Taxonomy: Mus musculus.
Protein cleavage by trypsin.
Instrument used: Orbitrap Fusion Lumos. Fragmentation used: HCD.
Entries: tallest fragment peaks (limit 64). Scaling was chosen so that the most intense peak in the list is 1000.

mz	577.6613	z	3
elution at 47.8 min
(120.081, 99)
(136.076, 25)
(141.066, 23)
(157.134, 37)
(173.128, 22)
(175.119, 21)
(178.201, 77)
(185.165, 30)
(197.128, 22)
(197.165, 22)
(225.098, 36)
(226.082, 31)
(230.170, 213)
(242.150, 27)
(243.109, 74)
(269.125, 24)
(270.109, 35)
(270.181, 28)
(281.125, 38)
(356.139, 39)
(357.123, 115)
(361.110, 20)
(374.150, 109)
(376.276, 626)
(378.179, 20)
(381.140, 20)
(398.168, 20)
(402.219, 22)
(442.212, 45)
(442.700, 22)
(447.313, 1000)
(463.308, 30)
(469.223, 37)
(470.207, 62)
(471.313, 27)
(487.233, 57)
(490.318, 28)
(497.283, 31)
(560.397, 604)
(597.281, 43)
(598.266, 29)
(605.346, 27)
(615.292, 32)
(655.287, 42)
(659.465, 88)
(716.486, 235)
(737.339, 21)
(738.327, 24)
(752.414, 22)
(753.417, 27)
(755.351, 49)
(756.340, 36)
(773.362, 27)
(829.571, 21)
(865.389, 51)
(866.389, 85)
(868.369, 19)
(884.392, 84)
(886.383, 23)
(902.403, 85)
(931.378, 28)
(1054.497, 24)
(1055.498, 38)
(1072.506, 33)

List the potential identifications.
- QNMLQGTEIGVLAK(tmt), very strong, 99%

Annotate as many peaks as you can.
225.098 → b2-18
226.082 → b2-17
230.170 → intact tag
242.150 → int LQ
243.109 → b2
270.181 → int IGV
356.139 → b3-18
357.123 → b3-17
374.150 → b3
376.276 → y1
447.313 → y2
469.223 → b4-18
470.207 → b4-17
487.233 → b4
560.397 → y3
597.281 → b5-18
598.266 → b5-17
615.292 → b5
655.287 → b6-17
659.465 → y4
716.486 → y5
755.351 → b7-18
756.340 → b7-17
773.362 → b7
829.571 → y6
884.392 → b8-18
902.403 → b8
1054.497 → b10-18
1072.506 → b10